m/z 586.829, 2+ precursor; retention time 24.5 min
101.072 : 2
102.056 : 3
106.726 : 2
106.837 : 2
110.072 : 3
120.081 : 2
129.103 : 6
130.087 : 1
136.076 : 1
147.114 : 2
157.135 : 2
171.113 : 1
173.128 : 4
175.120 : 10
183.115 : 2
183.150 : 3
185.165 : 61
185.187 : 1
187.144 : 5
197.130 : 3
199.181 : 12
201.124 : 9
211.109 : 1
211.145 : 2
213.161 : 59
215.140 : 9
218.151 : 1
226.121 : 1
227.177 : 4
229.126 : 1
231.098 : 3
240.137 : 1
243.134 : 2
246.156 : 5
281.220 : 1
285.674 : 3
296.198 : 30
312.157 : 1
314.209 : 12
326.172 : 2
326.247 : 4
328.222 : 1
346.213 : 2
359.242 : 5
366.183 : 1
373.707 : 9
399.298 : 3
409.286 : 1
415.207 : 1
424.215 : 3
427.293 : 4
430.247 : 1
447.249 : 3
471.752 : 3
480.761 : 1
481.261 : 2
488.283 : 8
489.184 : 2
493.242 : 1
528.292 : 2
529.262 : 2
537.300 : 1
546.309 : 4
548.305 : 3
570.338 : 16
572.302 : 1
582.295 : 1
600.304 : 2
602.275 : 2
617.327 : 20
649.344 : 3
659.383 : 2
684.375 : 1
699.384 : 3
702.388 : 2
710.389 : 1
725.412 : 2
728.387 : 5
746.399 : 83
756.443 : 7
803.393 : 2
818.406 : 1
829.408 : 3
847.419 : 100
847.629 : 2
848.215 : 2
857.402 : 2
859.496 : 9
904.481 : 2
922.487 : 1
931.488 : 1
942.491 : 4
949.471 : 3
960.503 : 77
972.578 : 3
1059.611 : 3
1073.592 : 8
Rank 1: VLITEEEIAR [90%]
Mods: none; Formula: C51H89N13O18; Calculated mass: 1171.6449 Da; Share of listed intensity explained: 60%; Backbone bonds with an ion: 9 of 9; Protein: Hypoxanthine phosphoribosyltransferase (SAMN02745219_02441, A0A1M6IW22); Residues: 8-17
Peaks accounted for: imm(E) at 102.06; y1 at 175.12; a2 at 185.17; int IT-CO at 187.14; int IT-H2O at 197.13; int LI-CO at 199.18; b2 at 213.16; int IT at 215.14; int LI at 227.18; y2-NH3 at 229.13; int TE at 231.10; int EI at 243.13; y2 at 246.16; b3 at 326.25; int LIT at 328.22; y3 at 359.24; a4 at 399.30; b4-H2O at 409.29; y7-H2O^2 at 415.21; y7^2 at 424.22; b4 at 427.29; y8-H2O^2 at 471.75; y8^2 at 480.76; y4 at 488.28; int TEEE at 489.18; y9-H2O^2 at 528.29; y9^2 at 537.30; y5-NH3 at 600.30; y5 at 617.33; y7-H2O at 829.41; y7 at 847.42; y8-H2O at 942.49; y8 at 960.50; y9 at 1073.59

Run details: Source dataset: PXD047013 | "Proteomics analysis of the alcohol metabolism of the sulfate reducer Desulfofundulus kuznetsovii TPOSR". The sample was obtained from Desulfofundulus sp. TPOSR. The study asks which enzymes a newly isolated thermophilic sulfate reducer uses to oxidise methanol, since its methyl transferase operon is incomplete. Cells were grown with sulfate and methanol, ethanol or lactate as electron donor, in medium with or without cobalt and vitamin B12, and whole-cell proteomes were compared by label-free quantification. Sample conditions: strain: TPOSR (DSM 110707); genome: GCF_011393055.1; material: cells; treatment: lactate (20 mM) as electron donor; time: mid-exponential phase. The digestion used trypsin. Spectra from Orbitrap Exploris 480, fragmentation method HCD.